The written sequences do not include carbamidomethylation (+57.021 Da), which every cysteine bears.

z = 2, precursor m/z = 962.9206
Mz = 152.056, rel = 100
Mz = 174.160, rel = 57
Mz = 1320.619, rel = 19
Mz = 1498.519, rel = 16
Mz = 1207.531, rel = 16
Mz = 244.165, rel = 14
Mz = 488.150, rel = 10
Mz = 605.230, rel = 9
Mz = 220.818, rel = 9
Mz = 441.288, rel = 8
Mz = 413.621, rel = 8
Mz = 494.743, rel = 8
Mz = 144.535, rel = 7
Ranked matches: {"EM(+15.99)DNVISFDGSYVNYR": "60%"}
Neutral mass: 1923.827 Da
Matched peaks:
y11+: 1320.619
y10+: 1207.531
b4-H2O+: 488.150
b5+: 605.230

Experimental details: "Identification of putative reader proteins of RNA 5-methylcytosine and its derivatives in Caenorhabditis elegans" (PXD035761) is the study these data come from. Origin (species): Caenorhabditis elegans. Conditions of this sample: material: whole worm lysate, RNA bait pulldown; time: gravid adult; medium: NGM plates with E. coli HB101. Digestion enzyme: trypsin. Analysis was carried out on Q Exactive. The peak lists were processed by MaxQuant, which moves fragments of known charge to their 1+ m/z.